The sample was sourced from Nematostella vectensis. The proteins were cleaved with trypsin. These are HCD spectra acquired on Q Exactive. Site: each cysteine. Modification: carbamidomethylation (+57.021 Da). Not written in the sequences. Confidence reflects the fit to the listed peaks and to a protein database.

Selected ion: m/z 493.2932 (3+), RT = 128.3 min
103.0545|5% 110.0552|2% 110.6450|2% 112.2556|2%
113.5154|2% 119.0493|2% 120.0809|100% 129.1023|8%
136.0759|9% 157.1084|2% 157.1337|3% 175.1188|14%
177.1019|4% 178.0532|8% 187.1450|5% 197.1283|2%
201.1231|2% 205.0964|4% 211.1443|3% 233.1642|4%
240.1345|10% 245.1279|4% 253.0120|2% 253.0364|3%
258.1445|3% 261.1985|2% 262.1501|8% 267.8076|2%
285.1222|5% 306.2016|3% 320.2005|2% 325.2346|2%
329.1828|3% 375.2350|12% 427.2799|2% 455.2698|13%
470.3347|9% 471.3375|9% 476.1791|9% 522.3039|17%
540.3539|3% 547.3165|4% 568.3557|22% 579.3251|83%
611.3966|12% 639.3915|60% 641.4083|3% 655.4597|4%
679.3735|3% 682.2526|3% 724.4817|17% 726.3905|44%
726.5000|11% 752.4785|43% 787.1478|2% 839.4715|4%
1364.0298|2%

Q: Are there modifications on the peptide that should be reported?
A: The answer is no.

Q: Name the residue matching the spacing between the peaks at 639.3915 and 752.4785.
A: It works out to 113.0870, which fits leucine or isoleucine (L/I) (residue mass 113.0841).

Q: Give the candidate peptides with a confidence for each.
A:
1. RQGILALFGFLSR [secure]

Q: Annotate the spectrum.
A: imm. F 120.0809, y5 579.3251, b6 639.3915, y6 726.3905, b7 752.4785, b5 568.3557, y4 522.3039, a7 724.4817, y1 175.1188, b4 455.2698, a6 611.3966, y3 375.2350, y2 262.1501, int FG-CO 177.1019, y7 839.4715, int FG 205.0964, y2-NH3 245.1279, b6^2 320.2005, int LS 201.1231, a4 427.2799, y1-H2O 157.1084

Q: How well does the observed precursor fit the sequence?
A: The theoretical value, m/z 493.2928, yields a relative error of +0.8 ppm.

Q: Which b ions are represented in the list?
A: b4, b5, b6 and b7.

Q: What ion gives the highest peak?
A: The peak at m/z 120.0809 is assigned to imm. F, which represents the immonium ion of phenylalanine.

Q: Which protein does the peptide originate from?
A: Protein TEX261 (NEMVEDRAFT_v1g226179, A7RGW6), residues 178 to 190.